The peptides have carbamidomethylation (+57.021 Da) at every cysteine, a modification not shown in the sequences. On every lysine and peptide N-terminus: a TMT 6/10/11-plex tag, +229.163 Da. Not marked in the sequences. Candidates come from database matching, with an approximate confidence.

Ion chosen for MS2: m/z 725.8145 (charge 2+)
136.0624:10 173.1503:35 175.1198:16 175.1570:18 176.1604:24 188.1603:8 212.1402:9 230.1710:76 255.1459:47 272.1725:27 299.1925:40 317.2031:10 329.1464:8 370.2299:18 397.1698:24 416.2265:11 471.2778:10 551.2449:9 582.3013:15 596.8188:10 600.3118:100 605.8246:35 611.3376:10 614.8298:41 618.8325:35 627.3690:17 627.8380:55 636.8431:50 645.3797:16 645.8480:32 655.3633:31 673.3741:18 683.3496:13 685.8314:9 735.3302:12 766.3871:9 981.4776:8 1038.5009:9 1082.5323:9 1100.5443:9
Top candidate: S[+79.9663]ATTT[+79.9663]PSGSPR
ID confidence: 0.50
Not ruled out: S[+79.9663]ATTTPS[+79.9663]GSPR (prob. 0.35); S[+79.9663]ATTTPSGS[+79.9663]PR (prob. 0.10)
Fragment annotation, assuming the first:
mz,ion
175.1198,y1
230.1710,intact tag
255.1459,y2-NH3
272.1725,y2
329.1464,int(PSGS)
370.2299,b2-H3PO4
397.1698,b1
416.2265,y4
471.2778,b3-H3PO4
551.2449,b3-H2O
582.3013,y6-H2O
600.3118,y6
683.3496,y7-H3PO4

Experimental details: The sample was taken from Mus musculus. Islet proteins digested, TMT labeled, sequential TiO2 enrichment of phosphopeptides and formerly sialylated N-linked glycopeptides; LC-MS/MS on Orbitrap Fusion Lumos and Q Exactive HF. Recorded for this sample: strain: C57BL/6J; material: pancreatic islets.